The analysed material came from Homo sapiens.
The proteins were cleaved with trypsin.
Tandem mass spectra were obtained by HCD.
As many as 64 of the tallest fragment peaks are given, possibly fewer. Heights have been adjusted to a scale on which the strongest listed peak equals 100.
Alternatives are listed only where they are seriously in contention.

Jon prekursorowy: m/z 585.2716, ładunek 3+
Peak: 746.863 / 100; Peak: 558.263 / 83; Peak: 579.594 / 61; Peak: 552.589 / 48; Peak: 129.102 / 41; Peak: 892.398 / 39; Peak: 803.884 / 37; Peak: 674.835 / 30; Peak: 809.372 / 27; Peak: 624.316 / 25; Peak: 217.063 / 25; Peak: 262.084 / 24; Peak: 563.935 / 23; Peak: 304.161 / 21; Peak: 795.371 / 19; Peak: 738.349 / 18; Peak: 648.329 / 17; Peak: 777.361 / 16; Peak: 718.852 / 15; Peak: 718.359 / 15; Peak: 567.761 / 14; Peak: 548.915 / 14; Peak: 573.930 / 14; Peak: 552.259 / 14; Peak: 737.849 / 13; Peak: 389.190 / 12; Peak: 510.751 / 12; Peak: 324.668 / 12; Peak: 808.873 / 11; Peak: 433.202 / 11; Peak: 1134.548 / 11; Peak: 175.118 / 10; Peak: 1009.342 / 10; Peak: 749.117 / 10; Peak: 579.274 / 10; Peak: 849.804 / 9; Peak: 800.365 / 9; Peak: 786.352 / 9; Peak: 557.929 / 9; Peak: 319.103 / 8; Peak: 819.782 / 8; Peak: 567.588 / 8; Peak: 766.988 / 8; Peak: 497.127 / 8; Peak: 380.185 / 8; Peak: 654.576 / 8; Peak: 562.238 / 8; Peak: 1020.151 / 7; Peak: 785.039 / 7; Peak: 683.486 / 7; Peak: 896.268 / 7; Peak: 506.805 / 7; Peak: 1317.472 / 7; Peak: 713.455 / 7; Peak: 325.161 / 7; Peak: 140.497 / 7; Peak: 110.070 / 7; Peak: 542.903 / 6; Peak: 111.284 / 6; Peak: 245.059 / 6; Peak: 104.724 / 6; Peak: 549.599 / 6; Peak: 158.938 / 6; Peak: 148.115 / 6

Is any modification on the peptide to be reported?
Yes. Reportable: oxidation on M1.

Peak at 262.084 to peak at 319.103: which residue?
The gap is 57.019, which matches glycine (G), residue mass 57.021.

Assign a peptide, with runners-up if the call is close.
M[Oxidation]NGSTLNKDESKEER (high)

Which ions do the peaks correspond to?
175.118 y1, 245.059 b2-NH3, 262.084 b2, 304.161 y2, 319.103 b3, 324.668 y5++, 380.185 y6-H2O++, 389.190 y6++, 433.202 y3, 510.751 y8++, 563.935 p-CH4SO+++, 579.274 p-H2O+++, 579.594 p-NH3+++, 624.316 y10++, 648.329 y5, 674.835 y11++, 718.359 y12++, 737.849 y13-H2O++, 738.349 y13-NH3++, 746.863 y13++, 777.361 y6, 795.371 y14-NH3++, 803.884 y14++, 892.398 y7, 1134.548 y9

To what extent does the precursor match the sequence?
Referenced to the computed m/z of 585.2722, the error is -1.1 ppm.

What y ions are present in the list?
y1, y2, y3, y5, y6, y7, y8, y9, y10, y11, y12, y13 and y14.